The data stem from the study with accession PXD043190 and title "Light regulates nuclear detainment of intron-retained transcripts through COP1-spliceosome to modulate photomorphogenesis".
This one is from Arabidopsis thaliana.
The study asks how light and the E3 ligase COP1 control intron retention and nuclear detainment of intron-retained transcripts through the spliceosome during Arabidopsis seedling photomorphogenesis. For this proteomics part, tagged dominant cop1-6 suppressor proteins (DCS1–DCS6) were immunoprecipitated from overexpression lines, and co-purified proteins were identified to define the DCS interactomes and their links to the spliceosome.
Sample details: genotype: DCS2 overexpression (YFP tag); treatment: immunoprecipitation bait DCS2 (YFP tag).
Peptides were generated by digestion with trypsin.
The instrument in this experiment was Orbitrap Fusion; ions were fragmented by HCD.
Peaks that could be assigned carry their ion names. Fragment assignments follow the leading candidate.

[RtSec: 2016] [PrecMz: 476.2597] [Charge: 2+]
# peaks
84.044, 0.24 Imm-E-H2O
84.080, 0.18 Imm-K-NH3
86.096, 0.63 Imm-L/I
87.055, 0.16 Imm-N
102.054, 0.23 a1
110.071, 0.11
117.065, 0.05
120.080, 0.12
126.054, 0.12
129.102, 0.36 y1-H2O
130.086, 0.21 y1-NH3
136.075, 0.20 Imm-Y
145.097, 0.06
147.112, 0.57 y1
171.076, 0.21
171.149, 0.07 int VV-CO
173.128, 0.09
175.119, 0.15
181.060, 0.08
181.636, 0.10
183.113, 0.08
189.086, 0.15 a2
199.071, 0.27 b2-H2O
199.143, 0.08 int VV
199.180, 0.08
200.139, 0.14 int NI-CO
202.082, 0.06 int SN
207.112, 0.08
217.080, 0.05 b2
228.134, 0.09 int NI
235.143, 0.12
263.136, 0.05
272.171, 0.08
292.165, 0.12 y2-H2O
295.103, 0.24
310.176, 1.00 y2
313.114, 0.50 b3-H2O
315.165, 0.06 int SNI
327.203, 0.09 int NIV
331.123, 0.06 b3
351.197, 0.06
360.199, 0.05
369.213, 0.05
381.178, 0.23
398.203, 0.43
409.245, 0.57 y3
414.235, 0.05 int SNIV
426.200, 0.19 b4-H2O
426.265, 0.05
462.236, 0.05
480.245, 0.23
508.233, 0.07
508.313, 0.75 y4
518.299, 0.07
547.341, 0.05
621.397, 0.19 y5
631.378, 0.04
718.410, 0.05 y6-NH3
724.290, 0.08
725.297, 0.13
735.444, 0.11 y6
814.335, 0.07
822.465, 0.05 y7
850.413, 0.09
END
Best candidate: ESNIVVYK, 0.99
Mods: none
Formula: C43H70N10O14
Theoretical neutral mass: 950.5073 Da
Mass error: -2.6 ppm
Explained intensity: 68%
Cleavages seen: 7 of 7
Termini: one end was not made by the enzyme